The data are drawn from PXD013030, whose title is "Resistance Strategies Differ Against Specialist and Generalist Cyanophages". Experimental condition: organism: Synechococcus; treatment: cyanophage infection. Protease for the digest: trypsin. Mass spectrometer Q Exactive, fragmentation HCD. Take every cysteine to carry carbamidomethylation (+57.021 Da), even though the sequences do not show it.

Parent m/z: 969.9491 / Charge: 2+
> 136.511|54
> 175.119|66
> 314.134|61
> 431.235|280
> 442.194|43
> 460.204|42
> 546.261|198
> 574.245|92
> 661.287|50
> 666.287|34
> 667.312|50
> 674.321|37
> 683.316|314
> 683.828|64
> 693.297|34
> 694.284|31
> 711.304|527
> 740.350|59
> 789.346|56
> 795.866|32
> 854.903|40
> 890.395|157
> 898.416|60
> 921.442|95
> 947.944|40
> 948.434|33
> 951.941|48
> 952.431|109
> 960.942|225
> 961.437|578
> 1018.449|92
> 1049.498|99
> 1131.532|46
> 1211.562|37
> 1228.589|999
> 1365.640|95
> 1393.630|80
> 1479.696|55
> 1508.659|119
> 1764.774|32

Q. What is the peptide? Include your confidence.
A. (+42.01)-TSTQNHPLQTQDDQQR
Posterior probability: 99%

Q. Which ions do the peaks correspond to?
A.
175.12	y1
314.13	b3-H2O
431.24	y3
442.19	b4-H2O
460.20	b4
546.26	y4
574.25	b5
661.29	y5
674.32	y11-H2O++
693.30	b6-H2O
694.28	b6-NH3
711.30	b6
740.35	y12++
789.35	y6
795.87	y13-NH3++
854.90	y14++
890.40	y7
898.42	y15++
921.44	b8
960.94	precursor-H2O++
961.44	precursor-NH3++
1018.45	y8
1049.50	b9
1131.53	y9
1211.56	y10-NH3
1228.59	y10
1365.64	y11
1393.63	b12
1479.70	y12
1508.66	b13
1764.77	b15

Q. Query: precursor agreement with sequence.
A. The calculated value is m/z 969.9486, and the resulting error is +0.5 ppm.

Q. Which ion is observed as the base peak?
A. The ion observed at m/z 1228.589 is y10. It represents the last 10 residues (PLQTQDDQQR), charge 1+.

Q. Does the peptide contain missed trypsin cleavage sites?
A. None present.